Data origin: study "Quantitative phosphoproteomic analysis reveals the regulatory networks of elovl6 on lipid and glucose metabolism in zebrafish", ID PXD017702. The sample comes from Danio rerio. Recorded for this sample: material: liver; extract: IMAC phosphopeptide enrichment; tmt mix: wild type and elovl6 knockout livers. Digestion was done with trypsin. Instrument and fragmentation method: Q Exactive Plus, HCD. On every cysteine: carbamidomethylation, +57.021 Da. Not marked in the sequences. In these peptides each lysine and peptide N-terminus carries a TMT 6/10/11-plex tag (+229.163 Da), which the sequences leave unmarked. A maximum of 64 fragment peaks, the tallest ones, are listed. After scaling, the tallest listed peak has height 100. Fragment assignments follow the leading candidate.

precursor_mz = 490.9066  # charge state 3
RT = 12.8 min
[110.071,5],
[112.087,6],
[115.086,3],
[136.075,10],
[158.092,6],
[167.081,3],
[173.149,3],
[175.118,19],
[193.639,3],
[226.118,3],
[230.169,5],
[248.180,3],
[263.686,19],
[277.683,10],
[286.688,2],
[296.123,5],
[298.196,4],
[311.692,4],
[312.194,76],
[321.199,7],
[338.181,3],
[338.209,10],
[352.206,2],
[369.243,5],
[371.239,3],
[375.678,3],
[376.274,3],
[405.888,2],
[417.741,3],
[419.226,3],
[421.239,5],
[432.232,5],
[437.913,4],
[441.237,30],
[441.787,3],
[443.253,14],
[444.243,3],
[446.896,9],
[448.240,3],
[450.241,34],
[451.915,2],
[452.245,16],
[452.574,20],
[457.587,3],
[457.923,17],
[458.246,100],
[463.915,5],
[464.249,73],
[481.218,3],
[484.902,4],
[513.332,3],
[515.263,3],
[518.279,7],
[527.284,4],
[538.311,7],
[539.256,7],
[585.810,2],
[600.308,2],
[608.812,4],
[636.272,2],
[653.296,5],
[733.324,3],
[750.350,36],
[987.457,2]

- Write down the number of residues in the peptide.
  Number of residues: 10.

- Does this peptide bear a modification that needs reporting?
  Yes (phosphorylation on S4).

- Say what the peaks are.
  175.118 (y1), 338.181 (y2), 539.256 (y4), 653.296 (y5), 750.350 (y6), 375.678 (y6^2), 193.639 (b1^2), 277.683 (b3^2), 158.092 (y1-NH3), 636.272 (y5-NH3), 733.324 (y6-NH3), 987.457 (y9-H3PO4), 312.194 (b4-H3PO4^2), 417.741 (b6-H3PO4^2), 518.279 (b8-H3PO4^2), 458.246 (parent-H3PO4^3), 484.902 (parent-H2O^3), 112.087 (imm. R-NH3), 136.075 (imm. Y), 230.169 (whole tag)

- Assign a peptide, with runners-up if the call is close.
  RPAS[Phospho]PNSNYR
Estimated confidence: confident

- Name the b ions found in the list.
  b1 and b3.

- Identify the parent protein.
  Sperm-associated antigen 7 homolog (spag7, Q7SYJ9), residues 155 to 164.

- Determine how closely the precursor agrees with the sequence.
  0.0 ppm, based on a calculated m/z of 490.9066.